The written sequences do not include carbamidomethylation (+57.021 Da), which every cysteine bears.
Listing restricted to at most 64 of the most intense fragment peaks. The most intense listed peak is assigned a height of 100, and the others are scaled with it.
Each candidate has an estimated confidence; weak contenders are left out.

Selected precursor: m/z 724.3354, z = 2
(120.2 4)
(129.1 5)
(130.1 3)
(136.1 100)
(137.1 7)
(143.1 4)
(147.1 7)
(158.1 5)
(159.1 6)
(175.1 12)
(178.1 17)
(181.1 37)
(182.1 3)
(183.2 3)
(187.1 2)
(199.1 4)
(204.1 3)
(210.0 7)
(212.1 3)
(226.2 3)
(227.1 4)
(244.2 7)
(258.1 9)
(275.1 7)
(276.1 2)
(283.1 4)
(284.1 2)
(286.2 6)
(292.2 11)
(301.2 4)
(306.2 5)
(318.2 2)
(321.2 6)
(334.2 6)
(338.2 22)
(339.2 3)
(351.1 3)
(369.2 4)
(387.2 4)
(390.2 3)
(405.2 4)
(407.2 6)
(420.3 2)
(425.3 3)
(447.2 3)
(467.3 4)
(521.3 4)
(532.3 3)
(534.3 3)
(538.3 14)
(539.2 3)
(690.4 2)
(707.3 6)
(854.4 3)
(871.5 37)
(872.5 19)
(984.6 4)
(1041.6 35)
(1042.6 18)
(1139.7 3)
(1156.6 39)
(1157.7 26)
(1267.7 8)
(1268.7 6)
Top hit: YQDGIFWAEYR (99%)
PTMs: none; Mass error: -0.4 ppm; Backbone bonds with an ion: 8 of 10; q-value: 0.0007; Precursor neutral mass: 1446.656 Da; Residues the ladder does not order: Y1-Q2, F6-W7
Peak annotations: Imm-F 120.2, y1-NH3 158.1, Imm-W 159.1, y1 175.1, b2-NH3 275.1, b2 292.2, y2-NH3 321.2, y2 338.2, b3-NH3 390.2, b3 407.2, b4-NH3 447.2, y3 467.3, y4 538.3, y4 isotope 539.2, y6-NH3 854.4, y6 871.5, y6 isotope 872.5, y7 984.6, y8 1041.6, y8 isotope 1042.6, y9 1156.6, y9 isotope 1157.7, y10-NH3 1267.7, y10-NH3 isotope 1268.7

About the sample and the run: The proteins underwent trypsin digestion. MS2 fragmentation method: HCD. Fragments were measured at unit resolution, so match them within 0.5 m/z.